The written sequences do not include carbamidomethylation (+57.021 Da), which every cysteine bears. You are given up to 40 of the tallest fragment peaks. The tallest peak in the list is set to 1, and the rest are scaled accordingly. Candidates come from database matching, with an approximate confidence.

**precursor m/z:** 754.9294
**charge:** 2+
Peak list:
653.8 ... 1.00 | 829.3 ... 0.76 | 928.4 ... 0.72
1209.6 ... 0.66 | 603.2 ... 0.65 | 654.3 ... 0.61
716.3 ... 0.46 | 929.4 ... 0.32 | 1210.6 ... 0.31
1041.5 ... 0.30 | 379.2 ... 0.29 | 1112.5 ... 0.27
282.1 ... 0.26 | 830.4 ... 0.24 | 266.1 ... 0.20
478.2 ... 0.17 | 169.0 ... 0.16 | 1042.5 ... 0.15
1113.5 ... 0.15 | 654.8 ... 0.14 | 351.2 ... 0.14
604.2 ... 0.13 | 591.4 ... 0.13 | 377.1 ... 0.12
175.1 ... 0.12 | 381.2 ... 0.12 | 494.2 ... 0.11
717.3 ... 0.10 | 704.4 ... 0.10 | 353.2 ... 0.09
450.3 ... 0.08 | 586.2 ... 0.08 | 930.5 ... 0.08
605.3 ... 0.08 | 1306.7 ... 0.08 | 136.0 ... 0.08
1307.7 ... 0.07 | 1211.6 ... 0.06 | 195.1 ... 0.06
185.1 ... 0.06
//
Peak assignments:
* 175.1 = y1 or a2
* 185.1 = b2-H2O
* 282.1 = b3-H2O
* 377.1 = y3
* 379.2 = b4-H2O
* 450.3 = b5-H2O
* 586.2 = y5-NH3
* 603.2 = y5
* 604.2 = y5 M+1
* 653.8 = y12^2
* 704.4 = y13^2
* 716.3 = y6
* 717.3 = y6 M+1
* 829.3 = y7
* 830.4 = y7 M+1
* 928.4 = y8
* 929.4 = y8 M+1
* 1041.5 = y9
* 1042.5 = y9 M+1
* 1112.5 = y10
* 1113.5 = y10 M+1
* 1209.6 = y11
* 1210.6 = y11 M+1
Leading candidate: TTPPAIVLLPEAMR (high)
Mods: none | Monoisotopic mass: 1507.8432 Da | Mass error: +0.7 ppm | Source protein: ATP-binding region, ATPase-like (Tery_4127, Q10X89) | Location: 559-572 | Precursor neutral mass: 1507.844 Da | Order not shown by the fragments: P10-E11, A12-R14

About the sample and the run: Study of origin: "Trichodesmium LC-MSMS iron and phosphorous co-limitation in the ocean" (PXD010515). The specimen is from Trichodesmium erythraeum IMS101. Recorded for this sample: strain: IMS101. Protease: trypsin. Measured on Orbitrap Fusion. The fragment scans are low resolution (about ±0.5 m/z).